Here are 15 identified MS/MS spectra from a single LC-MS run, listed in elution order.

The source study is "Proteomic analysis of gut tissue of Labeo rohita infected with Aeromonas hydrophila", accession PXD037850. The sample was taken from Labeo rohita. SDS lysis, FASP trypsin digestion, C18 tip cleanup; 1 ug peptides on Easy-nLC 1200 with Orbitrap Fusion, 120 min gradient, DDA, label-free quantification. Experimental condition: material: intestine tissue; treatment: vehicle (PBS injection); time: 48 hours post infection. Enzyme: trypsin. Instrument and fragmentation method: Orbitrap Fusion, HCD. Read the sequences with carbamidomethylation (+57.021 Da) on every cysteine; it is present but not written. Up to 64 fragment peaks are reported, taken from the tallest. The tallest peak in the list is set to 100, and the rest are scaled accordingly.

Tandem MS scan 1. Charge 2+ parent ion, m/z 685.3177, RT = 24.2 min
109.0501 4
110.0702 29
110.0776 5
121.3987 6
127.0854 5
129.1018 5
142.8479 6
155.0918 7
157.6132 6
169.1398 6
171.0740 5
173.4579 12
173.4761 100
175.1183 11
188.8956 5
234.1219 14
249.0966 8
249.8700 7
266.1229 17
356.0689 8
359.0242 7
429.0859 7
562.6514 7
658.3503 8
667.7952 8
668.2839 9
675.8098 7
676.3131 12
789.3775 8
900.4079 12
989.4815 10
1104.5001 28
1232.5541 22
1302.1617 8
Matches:
1. HQDAEMAQNAVR, probability 90%
Molecular formula: C54H88N20O20S
Fragment assignments:
110.0702 H immonium
1104.5001 y10
1232.5541 y11
266.1229 b2
676.3131 precursor-18^2
175.1183 y1
989.4815 y9
249.0966 b2-17
658.3503 y6

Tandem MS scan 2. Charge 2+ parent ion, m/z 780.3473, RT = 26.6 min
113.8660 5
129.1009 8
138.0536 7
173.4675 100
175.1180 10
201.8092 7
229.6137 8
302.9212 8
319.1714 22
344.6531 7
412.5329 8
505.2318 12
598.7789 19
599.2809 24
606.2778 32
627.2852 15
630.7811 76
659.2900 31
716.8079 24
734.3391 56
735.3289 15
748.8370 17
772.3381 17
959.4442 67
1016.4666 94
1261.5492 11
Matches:
1. GANGPM[+15.9949]GPQGATGESGR, probability 99%
Molecular formula: C60H98N22O25S
Fragment assignments:
1016.4666 y11
630.7811 y13^2
959.4442 y10
734.3391 y8
606.2778 y6
659.2900 y14^2
599.2809 y13-64^2 M+1
319.1714 y3
598.7789 y13-64^2
505.2318 y5
175.1180 y1

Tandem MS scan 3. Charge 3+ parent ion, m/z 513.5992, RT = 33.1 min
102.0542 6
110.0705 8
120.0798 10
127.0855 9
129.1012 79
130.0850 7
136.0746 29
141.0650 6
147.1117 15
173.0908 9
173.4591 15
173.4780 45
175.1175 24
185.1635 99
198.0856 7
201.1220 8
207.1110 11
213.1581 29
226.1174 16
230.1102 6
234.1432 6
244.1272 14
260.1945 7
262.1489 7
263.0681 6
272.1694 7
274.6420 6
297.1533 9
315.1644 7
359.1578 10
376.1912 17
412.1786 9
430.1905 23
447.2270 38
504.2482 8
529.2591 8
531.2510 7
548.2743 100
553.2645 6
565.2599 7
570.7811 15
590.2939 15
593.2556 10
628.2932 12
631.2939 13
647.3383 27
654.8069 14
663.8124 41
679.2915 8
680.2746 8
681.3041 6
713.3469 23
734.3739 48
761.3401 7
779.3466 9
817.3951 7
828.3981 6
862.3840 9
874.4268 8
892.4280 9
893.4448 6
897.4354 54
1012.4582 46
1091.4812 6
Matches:
1. IVADKDYSVTANSR, probability 99%
Molecular formula: C65H107N19O24
Fragment assignments:
548.2743 y5
185.1635 a2
897.4354 y8
734.3739 y7
1012.4582 y9
663.8124 y12^2
447.2270 y4
213.1581 b2
136.0746 Y immonium
647.3383 y6
175.1175 y1
430.1905 int(ADKD)
713.3469 y13^2
376.1912 y3
570.7811 y10^2
654.8069 y12-18^2
244.1272 int(DK)
628.2932 y11^2
173.0908 int(TA)
892.4280 b8
201.1220 int(VT)
874.4268 b8-18
262.1489 y2
315.1644 int(ADK)
531.2510 y5-17
274.6420 y5^2

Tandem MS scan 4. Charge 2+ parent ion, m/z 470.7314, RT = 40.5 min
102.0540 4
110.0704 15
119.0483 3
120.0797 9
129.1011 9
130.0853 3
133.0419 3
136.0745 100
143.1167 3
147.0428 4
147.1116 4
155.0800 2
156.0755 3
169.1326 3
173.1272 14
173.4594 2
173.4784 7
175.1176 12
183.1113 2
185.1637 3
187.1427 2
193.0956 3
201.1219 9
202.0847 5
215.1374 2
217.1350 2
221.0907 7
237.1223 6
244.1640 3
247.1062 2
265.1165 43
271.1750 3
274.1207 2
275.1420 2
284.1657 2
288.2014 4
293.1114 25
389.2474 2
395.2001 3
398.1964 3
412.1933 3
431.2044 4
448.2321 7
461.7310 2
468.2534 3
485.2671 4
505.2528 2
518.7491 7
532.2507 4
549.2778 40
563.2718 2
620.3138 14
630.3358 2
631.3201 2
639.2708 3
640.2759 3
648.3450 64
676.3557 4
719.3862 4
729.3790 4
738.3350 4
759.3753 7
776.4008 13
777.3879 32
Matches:
1. YEVTCLR, probability 99%
Molecular formula: C40H65N11O13S
Fragment assignments:
136.0745 Y immonium
648.3450 y5
265.1165 a2
549.2778 y4
777.3879 y6
293.1114 b2
173.1272 int(VT-28)
175.1176 y1
201.1219 int(VT)
448.2321 y3
759.3753 y6-18
102.0540 E immonium
431.2044 y3-17
532.2507 y4-17
288.2014 y2
133.0419 C(cam) immonium
271.1750 y2-17
630.3358 y5-18
275.1420 y4^2
183.1113 int(VT-18)
274.1207 int(CL)
631.3201 y5-17

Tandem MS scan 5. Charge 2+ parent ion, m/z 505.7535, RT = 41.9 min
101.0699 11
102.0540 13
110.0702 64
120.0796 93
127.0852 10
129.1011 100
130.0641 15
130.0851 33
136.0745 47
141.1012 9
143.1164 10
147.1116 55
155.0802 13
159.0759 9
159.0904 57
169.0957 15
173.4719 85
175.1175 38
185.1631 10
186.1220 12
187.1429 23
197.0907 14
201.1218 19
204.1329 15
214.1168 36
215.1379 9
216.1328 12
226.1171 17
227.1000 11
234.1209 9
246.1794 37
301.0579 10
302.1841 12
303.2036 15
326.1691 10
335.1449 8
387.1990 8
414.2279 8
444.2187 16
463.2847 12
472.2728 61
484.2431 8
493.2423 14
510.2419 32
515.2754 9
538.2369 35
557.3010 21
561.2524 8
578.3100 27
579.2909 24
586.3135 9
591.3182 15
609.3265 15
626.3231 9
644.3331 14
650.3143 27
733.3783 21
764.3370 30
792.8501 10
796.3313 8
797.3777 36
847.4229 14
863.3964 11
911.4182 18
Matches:
1. VNFAM[+15.9949]EVGK, probability 99%
Molecular formula: C44H71N11O14S
Fragment assignments:
129.1011 y1-18
120.0796 F immonium
147.1116 y1
797.3777 y7
214.1168 b2
130.0851 y1-17
650.3143 y6
733.3783 y7-64
911.4182 y8
303.2036 y3
204.1329 y2
847.4229 y8-64
197.0907 b2-17
102.0540 E immonium
186.1220 a2
586.3135 y6-64
515.2754 y5-64
414.2279 y4-18
561.2524 b5-18

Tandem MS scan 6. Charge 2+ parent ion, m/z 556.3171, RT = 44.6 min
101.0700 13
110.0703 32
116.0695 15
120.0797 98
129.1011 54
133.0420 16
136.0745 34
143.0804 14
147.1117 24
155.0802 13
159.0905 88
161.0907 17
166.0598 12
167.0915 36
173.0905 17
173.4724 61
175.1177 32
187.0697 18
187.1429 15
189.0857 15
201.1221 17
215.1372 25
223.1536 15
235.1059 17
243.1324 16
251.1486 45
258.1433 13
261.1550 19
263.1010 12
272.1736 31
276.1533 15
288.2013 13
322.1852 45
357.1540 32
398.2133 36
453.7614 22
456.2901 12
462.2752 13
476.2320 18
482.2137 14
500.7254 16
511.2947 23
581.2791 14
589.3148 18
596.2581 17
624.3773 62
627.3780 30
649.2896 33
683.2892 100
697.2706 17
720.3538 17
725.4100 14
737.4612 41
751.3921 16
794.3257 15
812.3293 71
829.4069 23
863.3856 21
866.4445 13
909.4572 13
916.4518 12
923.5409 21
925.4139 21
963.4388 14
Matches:
1. STWIIIHNK, probability 99%
Molecular formula: C52H82N14O13
Fragment assignments:
159.0905 W immonium
624.3773 y5
129.1011 y1-18
737.4612 y6
398.2133 y3
357.1540 b3-18
110.0703 H immonium
147.1117 y1
511.2947 y4
453.7614 y7-17^2
923.5409 y7
261.1550 y2
161.0907 a2
189.0857 b2
462.2752 y7^2
Likely interfering peptide: FDQMLAEEK (2+, m/z 555.76): b2 263.1010, y2 276.1533, y4 476.2320, y5 589.3148, y6 720.3538, y8 963.4388

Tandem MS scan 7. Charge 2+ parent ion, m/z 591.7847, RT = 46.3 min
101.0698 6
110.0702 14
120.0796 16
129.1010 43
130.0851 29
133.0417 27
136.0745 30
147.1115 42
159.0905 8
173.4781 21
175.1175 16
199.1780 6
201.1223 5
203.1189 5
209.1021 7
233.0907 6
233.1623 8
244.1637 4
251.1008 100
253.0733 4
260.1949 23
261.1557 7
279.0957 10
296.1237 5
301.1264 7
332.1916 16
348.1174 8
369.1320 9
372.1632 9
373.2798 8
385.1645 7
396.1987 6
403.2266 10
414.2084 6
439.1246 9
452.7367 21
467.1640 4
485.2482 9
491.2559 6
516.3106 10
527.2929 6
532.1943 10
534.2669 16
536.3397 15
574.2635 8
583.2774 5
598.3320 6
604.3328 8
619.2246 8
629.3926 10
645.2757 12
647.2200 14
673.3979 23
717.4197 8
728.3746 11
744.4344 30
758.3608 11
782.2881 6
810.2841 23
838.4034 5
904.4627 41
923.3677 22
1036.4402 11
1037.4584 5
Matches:
1. DYCAHYLLK, probability 99%
Molecular formula: C54H79N13O15S
Fragment assignments:
251.1008 a2
129.1010 y1-18
147.1115 y1
904.4627 y7
744.4344 y6
136.0745 Y immonium
130.0851 y1-17
133.0417 C(cam) immonium
673.3979 y5
260.1949 y2
810.2841 b6
923.3677 b7
452.7367 y7^2
534.2669 y8^2
536.3397 y4
110.0702 H immonium
647.2200 b5
1036.4402 b8
279.0957 b2
532.1943 int(YCAH)
439.1246 b3
369.1320 int(CAH)
372.1632 int(AHY)
485.2482 int(AHYL)
619.2246 a5
373.2798 y3
209.1021 int(AH)
301.1264 int(HY)
527.2929 int(HYLL)
414.2084 int(HYL)
782.2881 a6

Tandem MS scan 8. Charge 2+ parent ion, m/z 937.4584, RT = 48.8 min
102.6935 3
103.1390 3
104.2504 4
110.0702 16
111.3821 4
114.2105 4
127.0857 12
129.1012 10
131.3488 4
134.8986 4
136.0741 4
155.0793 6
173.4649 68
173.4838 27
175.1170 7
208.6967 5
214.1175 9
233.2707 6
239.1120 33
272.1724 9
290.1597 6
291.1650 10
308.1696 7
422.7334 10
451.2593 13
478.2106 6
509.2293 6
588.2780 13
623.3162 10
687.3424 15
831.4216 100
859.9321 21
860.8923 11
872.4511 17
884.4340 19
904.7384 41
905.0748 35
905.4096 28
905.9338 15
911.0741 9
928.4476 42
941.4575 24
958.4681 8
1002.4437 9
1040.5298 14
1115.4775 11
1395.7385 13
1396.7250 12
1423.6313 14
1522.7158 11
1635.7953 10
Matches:
1. HTIVGDYTDGKGPEWAK, probability 90%
Molecular formula: C84H124N22O27
Fragment assignments:
928.4476 precursor-18^2
239.1120 b2
859.9321 y16-18^2
872.4511 y8
110.0702 H immonium
687.3424 y6
1423.6313 y13
451.2593 b4
1522.7158 y14
1635.7953 y15
129.1012 y1-18
623.3162 b6
1002.4437 b9
136.0741 Y immonium

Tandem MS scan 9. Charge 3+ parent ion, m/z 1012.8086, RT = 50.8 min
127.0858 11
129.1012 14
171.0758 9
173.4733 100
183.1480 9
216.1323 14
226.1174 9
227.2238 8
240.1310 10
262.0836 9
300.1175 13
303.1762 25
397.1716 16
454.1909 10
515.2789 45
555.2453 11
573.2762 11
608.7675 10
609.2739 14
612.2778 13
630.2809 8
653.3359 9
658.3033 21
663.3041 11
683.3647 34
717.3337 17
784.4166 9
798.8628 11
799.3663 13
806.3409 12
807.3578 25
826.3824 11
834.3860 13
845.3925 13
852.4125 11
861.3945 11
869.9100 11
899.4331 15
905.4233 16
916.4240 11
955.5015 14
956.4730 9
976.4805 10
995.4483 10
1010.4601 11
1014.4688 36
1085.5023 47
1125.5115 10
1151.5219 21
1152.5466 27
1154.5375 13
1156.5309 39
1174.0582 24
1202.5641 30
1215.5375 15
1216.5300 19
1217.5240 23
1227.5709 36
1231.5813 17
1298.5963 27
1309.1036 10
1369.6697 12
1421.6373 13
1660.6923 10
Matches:
1. TESKPDPPPTSASTEAAAAAAADDTPAPAAEK, probability 90%
Molecular formula: C127H202N34O52
Fragment assignments:
1085.5023 y11
515.2789 y5
1156.5309 y12
1014.4688 y10
1227.5709 y13
683.3647 y7
1298.5963 y14
1217.5240 b26-17^2
658.3033 b6
905.4233 b19^2
899.4331 y9
129.1012 y1-18
300.1175 b3-18
834.3860 b17^2
799.3663 b16^2 M+1
1369.6697 y15
869.9100 b18^2
861.3945 b18-17^2
852.4125 b8
798.8628 b16^2
976.4805 b21^2
240.1310 int(APA)
784.4166 y8

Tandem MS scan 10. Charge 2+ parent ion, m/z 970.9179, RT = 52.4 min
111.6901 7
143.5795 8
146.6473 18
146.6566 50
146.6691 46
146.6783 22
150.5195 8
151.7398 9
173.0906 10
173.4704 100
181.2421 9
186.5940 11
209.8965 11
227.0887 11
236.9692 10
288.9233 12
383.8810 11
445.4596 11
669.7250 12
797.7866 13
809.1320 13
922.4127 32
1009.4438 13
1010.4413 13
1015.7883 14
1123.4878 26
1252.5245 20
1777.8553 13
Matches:
1. TAADGCLENSPDTAEFSR, probability 90%
Molecular formula: C78H121N23O33S
Fragment assignments:
922.4127 y8
1123.4878 y10
1252.5245 y11
1010.4413 y9 M+1
1009.4438 y9
173.0906 b2

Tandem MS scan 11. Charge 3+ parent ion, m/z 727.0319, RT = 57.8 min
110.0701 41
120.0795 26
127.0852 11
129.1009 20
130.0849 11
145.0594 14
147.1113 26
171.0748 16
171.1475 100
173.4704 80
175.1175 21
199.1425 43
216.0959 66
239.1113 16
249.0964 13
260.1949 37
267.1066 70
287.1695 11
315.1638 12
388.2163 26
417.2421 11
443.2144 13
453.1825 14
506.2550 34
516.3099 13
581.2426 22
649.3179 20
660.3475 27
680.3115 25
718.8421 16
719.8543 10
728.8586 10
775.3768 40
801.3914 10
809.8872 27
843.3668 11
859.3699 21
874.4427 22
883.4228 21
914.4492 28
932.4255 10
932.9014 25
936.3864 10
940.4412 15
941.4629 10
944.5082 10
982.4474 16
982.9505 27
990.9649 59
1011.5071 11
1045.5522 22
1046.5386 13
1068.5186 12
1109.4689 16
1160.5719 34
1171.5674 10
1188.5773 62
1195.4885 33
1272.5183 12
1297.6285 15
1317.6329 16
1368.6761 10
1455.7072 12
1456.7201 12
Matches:
1. VVTNFYSAHDTNSNLVIER, probability 99%
Molecular formula: C95H147N27O32
Fragment assignments:
171.1475 a2
990.9649 y17^2
199.1425 b2
110.0701 H immonium
1160.5719 y10
809.8872 y14^2
982.9505 y17-17^2 M+1
120.0795 F immonium
1045.5522 y9
175.1175 y1
883.4228 y15^2
649.3179 y11^2
982.4474 y17-17^2
1297.6285 y11
940.4412 y16^2
516.3099 y4
1456.7201 y13 M+1
315.1638 int(VTN)
1455.7072 y13
417.2421 y3
944.5082 y8
1368.6761 y12

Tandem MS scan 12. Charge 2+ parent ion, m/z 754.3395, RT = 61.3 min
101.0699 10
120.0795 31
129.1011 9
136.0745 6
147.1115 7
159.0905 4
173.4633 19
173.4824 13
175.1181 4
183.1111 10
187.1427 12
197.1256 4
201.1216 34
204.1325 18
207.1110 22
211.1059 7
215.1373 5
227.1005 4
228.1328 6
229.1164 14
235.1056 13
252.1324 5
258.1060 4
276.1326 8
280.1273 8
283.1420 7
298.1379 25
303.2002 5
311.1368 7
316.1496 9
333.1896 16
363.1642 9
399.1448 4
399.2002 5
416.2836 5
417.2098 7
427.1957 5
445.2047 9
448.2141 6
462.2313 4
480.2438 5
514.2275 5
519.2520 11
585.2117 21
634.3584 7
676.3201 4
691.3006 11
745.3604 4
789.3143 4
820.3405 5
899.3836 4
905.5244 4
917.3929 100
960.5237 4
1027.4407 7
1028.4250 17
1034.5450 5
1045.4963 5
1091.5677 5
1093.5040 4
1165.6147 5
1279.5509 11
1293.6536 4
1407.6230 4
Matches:
1. EVSFQPEGDADWK, probability 99%
Molecular formula: C67H94N16O24
Fragment assignments:
917.3929 y8
201.1216 a2
120.0795 F immonium
298.1379 b3-18
207.1110 int(SF-28)
585.2117 int(PEGDAD)
1028.4250 y9-17
333.1896 y2
229.1164 b2
235.1056 int(SF)
691.3006 y6
519.2520 y4
1279.5509 y11
101.0699 Q immonium
363.1642 int(SFQ)
316.1496 b3
129.1011 y1-18
445.2047 b4-18
276.1326 int(FQ)
211.1059 b2-18
147.1115 y1
1027.4407 y9-18
448.2141 y3
514.2275 y9-18^2
820.3405 y7
899.3836 y8-18
462.2313 int(VSFQ)
399.1448 int(PEGD)
227.1005 int(PE)
159.0905 W immonium

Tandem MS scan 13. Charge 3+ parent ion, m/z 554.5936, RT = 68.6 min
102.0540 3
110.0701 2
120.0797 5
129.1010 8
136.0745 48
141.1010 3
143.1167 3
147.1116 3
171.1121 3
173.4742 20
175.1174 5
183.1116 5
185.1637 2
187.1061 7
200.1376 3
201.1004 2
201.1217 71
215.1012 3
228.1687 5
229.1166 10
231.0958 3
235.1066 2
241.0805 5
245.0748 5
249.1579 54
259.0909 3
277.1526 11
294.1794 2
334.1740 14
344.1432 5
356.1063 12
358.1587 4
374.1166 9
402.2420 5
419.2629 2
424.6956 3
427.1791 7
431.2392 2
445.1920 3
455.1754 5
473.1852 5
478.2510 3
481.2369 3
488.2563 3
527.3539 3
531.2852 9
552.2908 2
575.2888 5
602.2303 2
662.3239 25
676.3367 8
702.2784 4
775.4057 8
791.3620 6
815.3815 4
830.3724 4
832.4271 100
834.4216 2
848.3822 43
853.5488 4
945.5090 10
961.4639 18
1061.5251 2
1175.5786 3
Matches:
1. DLEEDVIGDTSGHFK, probability 99%
Molecular formula: C71H108N18O28
Fragment assignments:
201.1217 a2
848.3822 y8
961.4639 y9
356.1063 int(EED-18)
277.1526 y2-17
229.1166 b2
374.1166 int(EED)
129.1010 y1-18
676.3367 y6
791.3620 y7
120.0797 F immonium
575.2888 y5
473.1852 int(EEDV)
344.1432 int(EDV)
358.1587 b3
830.3724 y8-18
481.2369 y9^2
424.6956 y8^2
488.2563 y4
147.1116 y1
102.0540 E immonium
110.0701 H immonium
294.1794 y2
602.2303 b5
431.2392 y3
Likely interfering peptide: YLGLMENLR (2+, m/z 554.80): y1 175.1174, b3 334.1740, y3 402.2420, y4 531.2852, y5 662.3239, y6 775.4057, y7 832.4271, y8 945.5090

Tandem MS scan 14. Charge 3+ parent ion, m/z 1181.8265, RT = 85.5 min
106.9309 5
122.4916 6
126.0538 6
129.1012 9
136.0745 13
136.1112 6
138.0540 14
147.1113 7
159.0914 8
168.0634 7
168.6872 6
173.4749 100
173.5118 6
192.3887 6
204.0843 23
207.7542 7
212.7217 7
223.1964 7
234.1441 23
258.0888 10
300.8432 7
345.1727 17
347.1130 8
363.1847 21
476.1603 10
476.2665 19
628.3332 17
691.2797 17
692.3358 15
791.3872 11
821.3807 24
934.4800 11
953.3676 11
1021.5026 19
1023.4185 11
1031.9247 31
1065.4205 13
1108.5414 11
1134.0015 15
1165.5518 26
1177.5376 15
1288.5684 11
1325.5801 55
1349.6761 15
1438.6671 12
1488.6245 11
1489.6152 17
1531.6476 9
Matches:
1. NFDAGWCTIGASSNPCSETYCGSSIESEIESK, probability 90%
Molecular formula: C146H219N39O58S3
Fragment assignments:
1325.5801 y12
1031.9247 y18^2
1165.5518 y11
821.3807 y7
234.1441 y2
363.1847 y3
476.2665 y4
1021.5026 y9
345.1727 y3-18
691.2797 b6
1489.6152 y13 M+1
692.3358 y6
1065.4205 b9
136.0745 Y immonium
934.4800 y8
1023.4185 y18-17^2
1108.5414 y10
1488.6245 y13
258.0888 int(PC)
129.1012 y1-18
347.1130 int(WC)
159.0914 W immonium
147.1113 y1

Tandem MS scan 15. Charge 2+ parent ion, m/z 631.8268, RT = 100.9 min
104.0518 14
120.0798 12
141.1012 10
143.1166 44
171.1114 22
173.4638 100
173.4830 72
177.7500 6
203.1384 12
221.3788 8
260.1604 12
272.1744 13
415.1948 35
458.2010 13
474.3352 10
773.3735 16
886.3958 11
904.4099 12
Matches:
1. LWDLSASMVGLA, probability 90%
Molecular formula: C57H91N13O17S
Fragment assignments:
415.1948 b3
773.3735 b7
104.0518 M immonium
272.1744 a2
260.1604 y3
203.1384 y2
904.4099 b8
886.3958 b8-18